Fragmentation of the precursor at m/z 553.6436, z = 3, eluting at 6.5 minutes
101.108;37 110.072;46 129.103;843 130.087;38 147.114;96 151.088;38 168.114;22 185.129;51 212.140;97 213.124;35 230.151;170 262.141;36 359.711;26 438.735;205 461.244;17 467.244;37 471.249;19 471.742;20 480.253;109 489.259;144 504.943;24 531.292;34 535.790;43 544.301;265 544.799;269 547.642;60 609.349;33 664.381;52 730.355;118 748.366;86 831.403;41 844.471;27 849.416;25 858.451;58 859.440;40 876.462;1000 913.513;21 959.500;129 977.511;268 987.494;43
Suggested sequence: RPNLAGHTDATHKLK
How sure: toss-up, 60%
What each peak is: 147.114 (y1 +K), 913.513 (y8), 609.349 (b6), 129.103 (y1-H2O), 130.087 (y1-NH3), 547.642 (precursor-H2O+++), 101.108 (K immonium), 110.072 (H immonium)

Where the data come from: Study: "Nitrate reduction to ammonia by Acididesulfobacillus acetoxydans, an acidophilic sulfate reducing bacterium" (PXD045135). The sample was prepared from Acididesulfobacillus acetoxydans. Experimental condition: strain: DSM 29876; material: cells; medium: anoxic basal medium with glycerol and yeast extract; time: mid-exponential phase; treatment: sulfate as electron acceptor (20 mM sulfate). For digestion, trypsin was used. Acquired on Orbitrap Exploris 480 with HCD.